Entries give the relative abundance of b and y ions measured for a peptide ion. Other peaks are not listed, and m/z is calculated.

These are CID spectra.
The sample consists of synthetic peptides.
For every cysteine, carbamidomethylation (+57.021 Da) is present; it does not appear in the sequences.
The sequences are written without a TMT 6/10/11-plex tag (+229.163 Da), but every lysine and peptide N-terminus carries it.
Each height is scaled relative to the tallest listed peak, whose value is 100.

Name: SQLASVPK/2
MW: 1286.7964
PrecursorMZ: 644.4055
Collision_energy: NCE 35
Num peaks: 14
317.202 7 b1
376.276 14 y1
445.261 15 b2
473.328 100 y2
558.345 25 b3
572.397 10 y3
629.382 40 b4
659.429 13 y4
716.414 26 b5
730.466 22 y5
815.482 32 b6
843.550 9 y6
912.535 2 b7
971.609 5 y7

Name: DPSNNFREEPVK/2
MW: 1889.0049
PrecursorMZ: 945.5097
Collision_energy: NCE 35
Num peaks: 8
345.197 2 b1
376.276 2 y1
572.397 5 y3
701.440 1 y4
773.415 100 y11++
830.482 1 y5
1318.623 2 b9
1545.822 4 y11

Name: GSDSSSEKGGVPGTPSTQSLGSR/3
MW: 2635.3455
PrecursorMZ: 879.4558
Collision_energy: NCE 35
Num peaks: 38
374.224 2 b2
432.257 1 y4
489.251 28 b3
519.289 3 y5
576.283 1 b4
594.304 3 y12++
618.827 6 b8++
647.347 5 y6
663.315 2 b5
675.849 43 b10++
725.383 100 b11++
748.395 3 y7
750.347 3 b6
773.909 3 b12++
802.420 5 b13++
835.427 3 y8
852.944 23 b14++
932.480 24 y9
944.010 3 y17++
944.986 2 b16++
987.526 4 y18++
995.510 2 b17++
1031.042 3 y19++
1033.527 3 y10
1059.539 3 b18++
1074.558 42 y20++
1090.549 3 y11
1132.072 1 y21++
1159.597 2 b20++
1175.588 3 y22++
1187.601 77 y12
1188.108 43 b21++
1231.624 7 b22++
1286.670 2 y13
1293.669 3 b9
1343.691 2 y14
1400.713 4 y15
1449.759 8 b11

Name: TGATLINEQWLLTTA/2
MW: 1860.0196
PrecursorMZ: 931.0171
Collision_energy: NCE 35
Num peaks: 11
673.408 33 b5
704.398 11 y6
786.492 100 b6
832.456 22 y7
900.535 33 b7
1029.578 22 b8
1075.542 33 y9
1157.636 56 b9
1343.716 44 b10
1456.800 56 b11
1569.884 33 b12